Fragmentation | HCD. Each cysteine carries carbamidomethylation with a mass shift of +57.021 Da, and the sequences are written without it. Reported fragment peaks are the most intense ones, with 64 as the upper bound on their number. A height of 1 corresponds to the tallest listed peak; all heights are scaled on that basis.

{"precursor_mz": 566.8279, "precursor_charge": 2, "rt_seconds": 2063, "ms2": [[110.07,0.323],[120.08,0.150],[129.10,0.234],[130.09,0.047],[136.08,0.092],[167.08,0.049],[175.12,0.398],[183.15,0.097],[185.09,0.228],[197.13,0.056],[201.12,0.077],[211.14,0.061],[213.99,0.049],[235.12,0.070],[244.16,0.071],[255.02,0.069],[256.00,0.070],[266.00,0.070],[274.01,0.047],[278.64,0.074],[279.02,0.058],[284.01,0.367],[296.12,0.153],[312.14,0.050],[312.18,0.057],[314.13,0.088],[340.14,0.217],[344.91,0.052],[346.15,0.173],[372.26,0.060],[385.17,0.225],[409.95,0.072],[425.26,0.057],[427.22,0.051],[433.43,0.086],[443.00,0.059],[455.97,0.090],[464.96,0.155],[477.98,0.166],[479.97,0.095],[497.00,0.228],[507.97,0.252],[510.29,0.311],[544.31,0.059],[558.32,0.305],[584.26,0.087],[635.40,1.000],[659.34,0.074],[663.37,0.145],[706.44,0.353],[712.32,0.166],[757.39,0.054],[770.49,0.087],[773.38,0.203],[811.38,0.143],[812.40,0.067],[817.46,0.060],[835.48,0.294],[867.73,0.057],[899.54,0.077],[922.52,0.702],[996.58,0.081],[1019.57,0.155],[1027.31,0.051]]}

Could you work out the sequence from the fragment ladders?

The precursor's neutral mass is 1131.641 Da, given m/z 566.8279 and charge 2+.

Series: y; read from: C-terminus; start: water plus a proton (19.018):
y1 175.12: +156.10 = R
y2 312.18: +137.06 = H
y3 425.26: +113.08 = L/I
y5 635.40: +210.14 = a gap that could be L/I + P
y6 706.44: +71.04 = A
y7 835.48: +129.04 = E
y8 922.52: +87.04 = S
y9 1019.57: +97.05 = P
Intact peptide (MH+) less the final y ion: 113.08 = L/I

Series: b; read from: N-terminus; start: a proton (1.007):
b2 211.14: +210.13 = a gap that could be L/I + P
b4 427.22: +216.08 = a gap that could be D + T, or E + S

Together the steps give LPSEA[210.14 Da]LHR, with each open stretch written as its mass. Mass does not tell L from I, so L stands for either.

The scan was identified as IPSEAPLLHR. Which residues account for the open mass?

210.14 Da is PL, whose residues add up to 210.137.
Peptide mass: 1131.640 Da (calculated).

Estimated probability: 0.99
What each peak is: 110.07 is H immonium, 167.08 is int(PS-H2O), 175.12 is y1, 183.15 is a2, 185.09 is int(PS), 211.14 is b2, 296.12 is int(PSE-H2O), 312.18 is y2, 314.13 is int(PSE), 385.17 is int(PSEA), 425.26 is y3, 427.22 is b4, 510.29 is y9 2+, 635.40 is y5, 706.44 is y6, 835.48 is y7, 922.52 is y8, 1019.57 is y9